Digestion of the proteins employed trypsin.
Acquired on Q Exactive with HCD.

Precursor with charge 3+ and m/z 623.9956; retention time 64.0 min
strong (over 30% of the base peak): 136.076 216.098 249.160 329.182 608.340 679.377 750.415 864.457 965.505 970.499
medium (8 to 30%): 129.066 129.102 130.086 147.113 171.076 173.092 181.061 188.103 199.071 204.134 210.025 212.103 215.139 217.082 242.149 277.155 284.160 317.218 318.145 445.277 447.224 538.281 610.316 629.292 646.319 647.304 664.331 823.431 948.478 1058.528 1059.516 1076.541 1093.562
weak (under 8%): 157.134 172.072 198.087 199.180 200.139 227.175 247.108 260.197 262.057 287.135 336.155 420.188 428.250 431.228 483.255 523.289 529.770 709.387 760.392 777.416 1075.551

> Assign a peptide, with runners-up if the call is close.
TNLYTAIQTNAAYQGLK (0.99)

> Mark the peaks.
  216.098 b(2)
  136.076 Imm-Y
  249.160 int(LY-28)
  679.377 y(6)
  608.340 y(5)
  750.415 y(7)
  965.505 y(9)
  864.457 y(8)
  329.182 b(3)
  277.155 int(LY)
  664.331 b(6)
  317.218 y(3)
  646.319 b(6)-18
  147.113 y(1)
  318.145 int(YTA-18)
  129.102 y(1)-18
  445.277 y(4)
  1076.541 y(10)-17
  199.071 b(2)-17
  538.281 y(10)-18(2+)
  647.304 b(6)-17
  1093.562 y(10)
  242.149 int(IQ)
  948.478 y(9)-17
  188.103 a(2)
  173.092 int(TA)
  130.086 y(1)-17
  287.135 int(TNA)
  760.392 b(7)-17
  428.250 y(4)-17
  1075.551 y(10)-18
  777.416 b(7)
  260.197 y(2)
  198.087 b(2)-18
  483.255 y(9)(2+)
  420.188 int(NAAY)
  336.155 int(YTA)

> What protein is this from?
Opine dehydrogenase domain-containing protein (PLOB_00047653, A0ABN8PTI7), residues 367 to 383; number of other genes with the same peptide: 1.

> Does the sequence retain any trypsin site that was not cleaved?
There are none.

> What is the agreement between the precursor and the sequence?
That is an error of +0.9 ppm, since the calculated m/z is 623.9950.

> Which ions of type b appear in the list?
b2, b3, b6 and b7.